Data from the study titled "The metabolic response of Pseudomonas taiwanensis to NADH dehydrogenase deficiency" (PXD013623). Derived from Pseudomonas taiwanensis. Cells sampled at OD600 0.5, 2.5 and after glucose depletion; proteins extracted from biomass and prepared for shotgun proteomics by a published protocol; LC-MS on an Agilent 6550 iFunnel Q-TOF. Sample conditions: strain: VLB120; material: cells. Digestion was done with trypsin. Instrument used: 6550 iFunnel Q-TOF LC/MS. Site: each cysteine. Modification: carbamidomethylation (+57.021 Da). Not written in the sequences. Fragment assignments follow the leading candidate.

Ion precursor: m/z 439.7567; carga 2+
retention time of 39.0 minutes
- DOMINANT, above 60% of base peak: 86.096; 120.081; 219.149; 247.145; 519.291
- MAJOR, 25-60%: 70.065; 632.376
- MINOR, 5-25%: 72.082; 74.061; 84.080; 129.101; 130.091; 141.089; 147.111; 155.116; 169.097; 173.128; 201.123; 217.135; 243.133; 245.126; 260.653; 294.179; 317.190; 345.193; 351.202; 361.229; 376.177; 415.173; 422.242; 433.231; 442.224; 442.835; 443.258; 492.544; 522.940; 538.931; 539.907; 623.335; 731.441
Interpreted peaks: 147.111 -> y1, 294.179 -> y2, 351.202 -> y3, 422.242 -> y4, 519.291 -> y5, 632.376 -> y6, 731.441 -> y7, 247.145 -> b2, 129.101 -> y1-18, 219.149 -> a2, 169.097 -> int(PA), 70.065 -> P immonium, 72.082 -> V immonium, 84.080 -> K-17 immonium, 86.096 -> L/I immonium, 120.081 -> F immonium
Top hit: FVIPAGFK (almost certain)
PTMs: none
Formula: C45H67N9O9
Monoisotopic mass: 877.5062 Da
Precursor error: -8.3 ppm
Explained intensity: 72%
Cleavages seen: 7 of 7
Protein match: Cupin domain-containing protein (HU747_09895, A0ABR6V5X8)
Protein positions: 93-100
Protein's organism: Pseudomonas taiwanensis
Precursor neutral mass: 877.499 Da
Order not shown by the fragments: none